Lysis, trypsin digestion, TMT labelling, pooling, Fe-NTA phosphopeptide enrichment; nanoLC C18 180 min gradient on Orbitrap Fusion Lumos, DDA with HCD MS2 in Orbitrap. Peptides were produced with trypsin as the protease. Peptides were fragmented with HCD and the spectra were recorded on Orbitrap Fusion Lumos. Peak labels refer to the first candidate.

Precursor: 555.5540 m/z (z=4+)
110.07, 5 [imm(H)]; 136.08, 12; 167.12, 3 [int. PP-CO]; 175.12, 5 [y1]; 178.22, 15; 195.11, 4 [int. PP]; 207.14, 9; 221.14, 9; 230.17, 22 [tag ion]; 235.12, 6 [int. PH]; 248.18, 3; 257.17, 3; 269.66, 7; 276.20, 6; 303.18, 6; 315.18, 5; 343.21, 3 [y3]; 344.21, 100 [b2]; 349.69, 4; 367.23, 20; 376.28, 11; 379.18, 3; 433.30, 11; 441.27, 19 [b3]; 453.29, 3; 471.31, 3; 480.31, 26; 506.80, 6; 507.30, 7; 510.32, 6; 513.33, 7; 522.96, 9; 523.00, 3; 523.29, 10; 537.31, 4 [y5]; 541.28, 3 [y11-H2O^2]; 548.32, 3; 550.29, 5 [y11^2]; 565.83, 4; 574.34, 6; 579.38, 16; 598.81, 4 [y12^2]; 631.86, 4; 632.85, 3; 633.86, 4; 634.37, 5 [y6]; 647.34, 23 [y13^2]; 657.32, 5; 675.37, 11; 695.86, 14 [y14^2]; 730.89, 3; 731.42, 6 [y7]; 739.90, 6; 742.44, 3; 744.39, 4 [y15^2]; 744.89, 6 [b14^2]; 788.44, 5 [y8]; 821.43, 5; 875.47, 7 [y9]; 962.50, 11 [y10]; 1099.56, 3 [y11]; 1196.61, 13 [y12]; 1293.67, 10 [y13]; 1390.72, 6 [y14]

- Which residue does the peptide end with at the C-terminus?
  Arginine, i.e. R.

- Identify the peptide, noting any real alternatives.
  [TMT6plex]-GGPPPPPPPPHSSGPPPPPAR (high)

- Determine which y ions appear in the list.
  y1, y3, y5, y6, y7, y8, y9, y10, y11, y12, y13, y14 and y15.